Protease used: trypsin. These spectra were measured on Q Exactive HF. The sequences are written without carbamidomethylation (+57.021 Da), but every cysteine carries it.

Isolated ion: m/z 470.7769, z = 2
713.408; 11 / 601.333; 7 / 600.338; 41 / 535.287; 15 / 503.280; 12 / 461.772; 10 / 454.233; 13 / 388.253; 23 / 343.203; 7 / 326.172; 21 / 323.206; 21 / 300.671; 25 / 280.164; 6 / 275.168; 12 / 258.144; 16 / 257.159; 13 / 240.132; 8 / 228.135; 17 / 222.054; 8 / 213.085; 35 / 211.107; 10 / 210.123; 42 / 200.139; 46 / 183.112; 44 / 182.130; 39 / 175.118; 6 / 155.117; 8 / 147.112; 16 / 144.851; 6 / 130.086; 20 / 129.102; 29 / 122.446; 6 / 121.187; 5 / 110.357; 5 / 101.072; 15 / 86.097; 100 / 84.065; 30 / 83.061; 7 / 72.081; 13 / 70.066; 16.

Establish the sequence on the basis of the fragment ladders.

The precursor appears at m/z 470.7769 with charge 2+; its neutral mass is 939.539 Da.

With water plus a proton (19.018) as the starting point, the y ladder from the C-terminus reads:
y1 147.112: +128.094 = K
y2 275.168: +128.056 = Q
y3 388.253: +113.085 = L/I
y4 503.280: +115.027 = D
y5 600.338: +97.058 = P
y6 713.408: +113.070 = L/I
Interval from the last y ion to the full peptide (MH+): 227.14 = a gap, perhaps A + R, or L/I + N, or Q + V

Reading, N- to C-terminus: <227.14>LPDLQK (unresolved stretches are given as masses). Leu and Ile weigh the same, so both are written L.

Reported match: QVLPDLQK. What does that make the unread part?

227.14 = QV (calculated 227.127)
Its calculated mass is 939.539 Da, and the precursor gives 939.539.

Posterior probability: 99%
Fragment annotation: 147.11 y1 +K, 275.17 y2 +Q, 388.25 y3 +L, 503.28 y4 +D, 600.34 y5 +P, 300.67 y5 2+, 713.41 y6 +L, 228.14 b2 +QV, 129.10 y1-H2O, 130.09 y1-NH3, 257.16 y2-H2O, 258.14 y2-NH3, 210.12 b2-H2O, 211.11 b2-NH3, 323.21 b3-H2O, 535.29 b5-H2O, 101.07 a1, 200.14 a2, 461.77 prec-H2O 2+, 213.09 int PD, 326.17 int LPD, 70.07 immonium P, 72.08 immonium V, 86.10 immonium L/I